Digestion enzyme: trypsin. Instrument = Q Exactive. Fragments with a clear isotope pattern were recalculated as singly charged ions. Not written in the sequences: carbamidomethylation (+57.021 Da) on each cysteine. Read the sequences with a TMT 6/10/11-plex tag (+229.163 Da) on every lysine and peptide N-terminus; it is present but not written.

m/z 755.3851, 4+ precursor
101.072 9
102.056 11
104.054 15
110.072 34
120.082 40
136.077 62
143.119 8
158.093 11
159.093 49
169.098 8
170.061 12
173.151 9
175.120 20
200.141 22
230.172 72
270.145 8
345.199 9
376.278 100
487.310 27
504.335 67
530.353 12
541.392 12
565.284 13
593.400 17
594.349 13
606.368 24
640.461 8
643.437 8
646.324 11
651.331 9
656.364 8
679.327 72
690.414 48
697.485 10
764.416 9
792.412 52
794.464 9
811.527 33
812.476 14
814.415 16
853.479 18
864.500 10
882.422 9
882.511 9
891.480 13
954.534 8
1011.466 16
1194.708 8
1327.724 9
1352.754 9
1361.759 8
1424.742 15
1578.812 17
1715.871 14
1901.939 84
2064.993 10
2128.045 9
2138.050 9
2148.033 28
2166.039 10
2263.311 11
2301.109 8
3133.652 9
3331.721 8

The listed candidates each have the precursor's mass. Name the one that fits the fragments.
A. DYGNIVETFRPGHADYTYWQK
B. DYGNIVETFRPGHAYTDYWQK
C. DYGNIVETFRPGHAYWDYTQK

It is A, DYGNIVETFRPGHADYTYWQK. Matched b and y fragment ions: 17 for A, 14 for B and 11 for C.

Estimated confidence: 0.99
Ion assignments:
* 101.072 = imm(Q)
* 102.056 = imm(E)
* 110.072 = imm(H)
* 120.082 = imm(F)
* 136.077 = imm(Y)
* 159.093 = imm(W)
* 230.172 = tag ion
* 345.199 = b1
* 376.278 = y1
* 487.310 = y2-NH3
* 504.335 = y2
* 565.284 = b3
* 651.331 = a4
* 679.327 = b4
* 690.414 = y3
* 764.416 = a5
* 792.412 = b5
* 853.479 = y4
* 891.480 = b6
* 954.534 = y5
* 1424.742 = b10
* 1578.812 = b12
* 1715.871 = b13
* 1901.939 = b15
* 2064.993 = b16
* 2128.045 = y15
* 2138.050 = a17
* 2148.033 = b17-H2O
* 2166.039 = b17